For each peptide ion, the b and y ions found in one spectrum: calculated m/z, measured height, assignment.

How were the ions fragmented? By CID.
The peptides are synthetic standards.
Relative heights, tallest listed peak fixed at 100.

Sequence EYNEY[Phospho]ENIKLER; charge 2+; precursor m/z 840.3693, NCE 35
293.113 / 3 [b(2)]
304.162 / 8 [y(2)]
407.156 / 1 [b(3)]
417.246 / 59 [y(3)]
451.259 / 3 [y(7)²⁺]
536.199 / 2 [b(4)]
545.341 / 100 [y(4)]
572.774 / 9 [y(8)²⁺]
632.250 / 2 [b(9)²⁺]
637.295 / 9 [y(9)²⁺]
658.425 / 21 [y(5)]
688.792 / 2 [b(10)²⁺]
694.316 / 57 [y(10)²⁺]
753.313 / 8 [b(11)²⁺]
772.468 / 34 [y(6)]
775.848 / 24 [y(11)²⁺]
779.228 / 7 [b(5)]
901.510 / 31 [y(7)]
908.271 / 4 [b(6)]
1022.314 / 8 [b(7)]
1135.398 / 21 [b(8)]
1144.540 / 40 [y(8)]
1263.493 / 2 [b(9)]
1273.582 / 7 [y(9)]
1376.577 / 5 [b(10)]
1387.625 / 6 [y(10)]
1505.620 / 7 [b(11)]

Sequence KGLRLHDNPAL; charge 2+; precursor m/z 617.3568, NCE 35
300.192 / 13 [y(3)]
410.743 / 2 [b(7)²⁺]
414.235 / 10 [y(4)]
455.309 / 3 [b(4)]
467.764 / 9 [b(8)²⁺]
468.257 / 3 [y(8)²⁺]
516.291 / 10 [b(9)²⁺]
524.799 / 2 [y(9)²⁺]
529.262 / 6 [y(5)]
551.809 / 100 [b(10)²⁺]
553.309 / 13 [y(10)²⁺]
568.393 / 3 [b(5)]
666.321 / 3 [y(6)]
705.452 / 9 [b(6)]
779.405 / 2 [y(7)]
820.479 / 36 [b(7)]
934.522 / 25 [b(8)]
935.506 / 11 [y(8)]
1105.611 / 3 [y(10)]

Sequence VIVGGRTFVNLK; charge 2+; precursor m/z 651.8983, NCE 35
213.160 / 12 [b(2)]
260.197 / 9 [y(2)]
312.228 / 4 [b(3)]
342.214 / 2 [b(7)²⁺]
369.250 / 1 [b(4)]
374.240 / 15 [y(3)]
415.748 / 1 [b(8)²⁺]
426.271 / 1 [b(5)]
465.282 / 3 [b(9)²⁺]
467.777 / 2 [y(8)²⁺]
473.308 / 11 [y(4)]
496.288 / 10 [y(9)²⁺]
522.303 / 4 [b(10)²⁺]
545.822 / 100 [y(10)²⁺]
578.846 / 4 [b(11)²⁺]
582.372 / 6 [b(6)]
602.364 / 30 [y(11)²⁺]
620.377 / 9 [y(5)]
683.420 / 3 [b(7)]
721.424 / 6 [y(6)]
830.488 / 14 [b(8)]
877.525 / 2 [y(7)]
929.557 / 39 [b(9)]
934.547 / 7 [y(8)]
991.568 / 38 [y(9)]
1043.600 / 51 [b(10)]
1090.637 / 56 [y(10)]
1156.684 / 43 [b(11)]

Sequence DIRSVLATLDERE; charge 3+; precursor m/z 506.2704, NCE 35
229.118 / 2 [b(2)]
286.164 / 1 [b(5)²⁺]
304.162 / 2 [y(2)]
331.161 / 11 [y(5)²⁺]
342.706 / 6 [b(6)²⁺]
378.224 / 10 [b(7)²⁺]
381.685 / 26 [y(6)²⁺]
385.219 / 2 [b(3)]
417.204 / 12 [y(7)²⁺]
428.748 / 32 [b(8)²⁺]
433.204 / 27 [y(3)]
472.251 / 17 [b(4)]
473.746 / 5 [y(8)²⁺]
485.290 / 86 [b(9)²⁺]
542.803 / 9 [b(10)²⁺]
548.231 / 100 [y(4)]
571.320 / 11 [b(5)]
607.325 / 4 [b(11)²⁺]
644.846 / 2 [y(11)²⁺]
661.315 / 18 [y(5)]
684.404 / 14 [b(6)]
685.375 / 37 [b(12)²⁺]
701.388 / 1 [y(12)²⁺]
755.441 / 13 [b(7)]
762.363 / 9 [y(6)]
833.400 / 3 [y(7)]
856.489 / 10 [b(8)]

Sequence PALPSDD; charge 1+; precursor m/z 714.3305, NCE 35
282.181 / 5 [b(3)]
336.104 / 3 [y(3)]
379.234 / 1 [b(4)]
433.157 / 100 [y(4)]
466.266 / 1 [b(5)]
546.241 / 20 [y(5)]
581.293 / 20 [b(6)]

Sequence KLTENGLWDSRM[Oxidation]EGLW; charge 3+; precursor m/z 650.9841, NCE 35
205.097 / 9 [y(1)]
447.711 / 2 [y(7)²⁺]
505.224 / 2 [y(8)²⁺]
598.264 / 5 [y(9)²⁺]
724.354 / 5 [b(12)²⁺]
756.425 / 3 [b(7)]
788.875 / 14 [b(13)²⁺]
817.386 / 14 [b(14)²⁺]
873.928 / 100 [b(15)²⁺]
1009.441 / 2 [y(8)]

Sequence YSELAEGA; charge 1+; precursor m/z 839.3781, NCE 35
276.119 / 2 [y(3)]
347.156 / 2 [y(4)]
380.145 / 6 [b(3)]
460.240 / 10 [y(5)]
493.229 / 19 [b(4)]
564.266 / 40 [b(5)]
589.283 / 9 [y(6)]
676.315 / 7 [y(7)]
693.309 / 100 [b(6)]
750.330 / 46 [b(7)]

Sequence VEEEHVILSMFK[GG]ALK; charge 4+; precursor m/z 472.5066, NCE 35
147.113 / 11 [y(1)]
166.121 / 1 [y(3)²⁺]
229.118 / 20 [b(2)]
240.818 / 4 [y(5)³⁺]
260.197 / 18 [y(2)]
284.498 / 2 [y(6)³⁺]
287.190 / 10 [y(4)²⁺]
312.635 / 5 [b(5)²⁺]
313.509 / 5 [y(7)³⁺]
331.234 / 30 [y(3)]
351.204 / 1 [y(8)³⁺]
358.161 / 12 [b(3)]
360.724 / 31 [y(5)²⁺]
362.169 / 7 [b(6)²⁺]
388.898 / 8 [y(9)³⁺]
418.711 / 5 [b(7)²⁺]
421.921 / 7 [y(10)³⁺]
426.244 / 17 [y(6)²⁺]
467.608 / 2 [y(11)³⁺]
487.203 / 3 [b(4)]
510.622 / 13 [y(12)³⁺]
518.769 / 13 [b(9)²⁺]
519.597 / 16 [b(12)³⁺]
526.302 / 7 [y(8)²⁺]
543.276 / 15 [b(13)³⁺]
553.636 / 54 [y(13)³⁺]
573.372 / 100 [y(4)]
580.971 / 9 [b(14)³⁺]
582.844 / 13 [y(9)²⁺]
584.289 / 12 [b(10)²⁺]
596.650 / 24 [y(14)³⁺]
624.262 / 11 [b(5)]
632.378 / 12 [y(10)²⁺]
657.824 / 13 [b(11)²⁺]
700.908 / 10 [y(11)²⁺]
720.440 / 23 [y(5)]
723.331 / 5 [b(6)]
765.429 / 2 [y(12)²⁺]
778.893 / 4 [b(12)²⁺]
814.411 / 6 [b(13)²⁺]
829.950 / 5 [y(13)²⁺]
836.415 / 4 [b(7)]
851.481 / 3 [y(6)]
938.513 / 2 [y(7)]
949.499 / 4 [b(8)]
1036.531 / 7 [b(9)]
1167.571 / 1 [b(10)]

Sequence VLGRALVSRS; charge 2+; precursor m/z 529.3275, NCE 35
213.160 / 9 [b(2)]
262.151 / 4 [y(2)]
270.181 / 2 [b(3)]
349.183 / 14 [y(3)]
355.240 / 2 [b(7)²⁺]
394.741 / 6 [y(7)²⁺]
398.756 / 6 [b(8)²⁺]
423.251 / 13 [y(8)²⁺]
426.282 / 23 [b(4)]
448.251 / 20 [y(4)]
476.806 / 100 [b(9)²⁺]
479.793 / 12 [y(9)²⁺]
497.319 / 9 [b(5)]
561.336 / 18 [y(5)]
610.404 / 22 [b(6)]
632.373 / 54 [y(6)]
709.472 / 53 [b(7)]
796.504 / 19 [b(8)]
845.495 / 2 [y(8)]
952.605 / 1 [b(9)]

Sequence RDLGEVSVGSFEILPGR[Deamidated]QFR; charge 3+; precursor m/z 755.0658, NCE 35
272.135 / 2 [b(2)]
286.145 / 3 [b(5)²⁺]
322.187 / 5 [y(2)]
379.196 / 1 [b(7)²⁺]
381.206 / 34 [y(6)²⁺]
385.219 / 2 [b(3)]
428.730 / 2 [b(8)²⁺]
437.748 / 17 [y(7)²⁺]
442.241 / 2 [b(4)]
450.246 / 11 [y(3)]
457.241 / 2 [b(9)²⁺]
494.290 / 7 [y(8)²⁺]
500.757 / 5 [b(10)²⁺]
558.812 / 2 [y(9)²⁺]
571.283 / 7 [b(5)]
574.291 / 5 [b(11)²⁺]
607.331 / 10 [y(4)]
632.346 / 8 [y(10)²⁺]
638.812 / 37 [b(12)²⁺]
664.353 / 21 [y(5)]
670.352 / 15 [b(6)]
675.862 / 7 [y(11)²⁺]
695.354 / 52 [b(13)²⁺]
704.373 / 21 [y(12)²⁺]
761.405 / 100 [y(6)]
797.423 / 14 [y(14)²⁺]
800.422 / 10 [b(15)²⁺]
828.933 / 6 [b(16)²⁺]
856.452 / 10 [b(8)]
874.489 / 39 [y(7)]
907.476 / 17 [b(17)²⁺]
911.478 / 13 [y(16)²⁺]
913.474 / 4 [b(9)]
939.989 / 11 [y(17)²⁺]
971.505 / 17 [b(18)²⁺]
987.573 / 16 [y(8)]
996.531 / 8 [y(18)²⁺]
1000.506 / 6 [b(10)]
1045.039 / 9 [b(19)²⁺]
1054.045 / 4 [y(19)²⁺]
1116.616 / 5 [y(9)]
1147.574 / 4 [b(11)]
1276.617 / 7 [b(12)]
1389.701 / 7 [b(13)]
1502.785 / 12 [b(14)]

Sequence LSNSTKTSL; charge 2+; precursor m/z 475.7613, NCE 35
201.123 / 36 [b(2)]
219.134 / 13 [y(2)]
315.166 / 6 [b(3)]
316.174 / 1 [b(6)²⁺]
320.182 / 6 [y(3)]
366.698 / 18 [b(7)²⁺]
375.703 / 14 [y(7)²⁺]
402.198 / 14 [b(4)]
410.214 / 16 [b(8)²⁺]
419.219 / 7 [y(8)²⁺]
448.277 / 23 [y(4)]
503.246 / 6 [b(5)]
549.324 / 40 [y(5)]
631.341 / 9 [b(6)]
636.356 / 42 [y(6)]
732.389 / 27 [b(7)]
750.399 / 100 [y(7)]
819.421 / 31 [b(8)]
837.431 / 29 [y(8)]

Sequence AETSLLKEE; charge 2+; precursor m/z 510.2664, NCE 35
148.060 / 3 [y(1)]
201.087 / 22 [b(2)]
259.645 / 2 [y(4)²⁺]
277.103 / 7 [y(2)]
302.135 / 10 [b(3)]
372.219 / 1 [b(7)²⁺]
389.167 / 8 [b(4)]
405.198 / 41 [y(3)]
410.227 / 8 [y(7)²⁺]
436.740 / 1 [b(8)²⁺]
474.748 / 9 [y(8)²⁺]
502.251 / 100 [b(5)]
518.282 / 34 [y(4)]
615.335 / 22 [b(6)]
631.366 / 13 [y(5)]
718.398 / 15 [y(6)]
743.430 / 9 [b(7)]
819.446 / 42 [y(7)]
872.472 / 15 [b(8)]